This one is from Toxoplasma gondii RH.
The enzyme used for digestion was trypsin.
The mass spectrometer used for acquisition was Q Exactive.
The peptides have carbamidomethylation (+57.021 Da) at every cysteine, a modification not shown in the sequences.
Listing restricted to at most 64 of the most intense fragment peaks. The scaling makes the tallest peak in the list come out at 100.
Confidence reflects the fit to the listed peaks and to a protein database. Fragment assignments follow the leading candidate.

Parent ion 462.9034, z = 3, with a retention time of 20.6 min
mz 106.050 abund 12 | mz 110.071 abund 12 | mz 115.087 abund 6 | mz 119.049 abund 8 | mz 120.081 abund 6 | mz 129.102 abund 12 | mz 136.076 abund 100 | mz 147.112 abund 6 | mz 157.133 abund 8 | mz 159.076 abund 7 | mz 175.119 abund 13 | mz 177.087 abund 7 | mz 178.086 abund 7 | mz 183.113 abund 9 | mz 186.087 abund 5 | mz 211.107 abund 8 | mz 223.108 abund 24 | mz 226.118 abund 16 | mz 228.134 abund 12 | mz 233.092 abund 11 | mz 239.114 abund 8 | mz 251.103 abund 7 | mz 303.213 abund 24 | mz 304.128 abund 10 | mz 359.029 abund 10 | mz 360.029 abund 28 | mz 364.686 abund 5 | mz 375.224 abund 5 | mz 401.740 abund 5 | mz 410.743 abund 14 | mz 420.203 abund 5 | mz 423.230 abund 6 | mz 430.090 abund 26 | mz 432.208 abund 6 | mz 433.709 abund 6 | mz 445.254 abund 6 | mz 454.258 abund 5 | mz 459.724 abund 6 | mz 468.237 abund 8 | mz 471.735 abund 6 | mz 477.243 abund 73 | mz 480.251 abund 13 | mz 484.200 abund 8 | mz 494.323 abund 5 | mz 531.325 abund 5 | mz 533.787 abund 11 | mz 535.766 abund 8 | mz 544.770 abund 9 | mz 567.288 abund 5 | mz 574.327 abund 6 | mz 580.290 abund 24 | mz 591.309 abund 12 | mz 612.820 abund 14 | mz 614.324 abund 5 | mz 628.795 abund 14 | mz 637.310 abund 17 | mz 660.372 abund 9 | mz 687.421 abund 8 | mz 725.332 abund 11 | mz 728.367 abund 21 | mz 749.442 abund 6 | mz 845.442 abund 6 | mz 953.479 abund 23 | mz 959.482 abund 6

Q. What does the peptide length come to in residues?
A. Residue count: 12.

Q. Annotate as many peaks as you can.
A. 175.119 y1 | 211.107 b2-NH3 | 228.134 b2 | 303.213 y2 | 423.230 y7++ | 471.735 y8-NH3++ | 480.251 y8++ | 531.325 y4 | 535.766 y9-H2O++ | 544.770 y9++ | 580.290 y10++ | 628.795 y11-NH3++ | 637.310 y11++ | 660.372 y5 | 845.442 y7 | 959.482 y8

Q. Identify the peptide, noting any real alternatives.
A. {"LNAENGQEIDKR": "99%"}

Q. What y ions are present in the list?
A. y1, y2, y4, y5, y7, y8, y9, y10 and y11.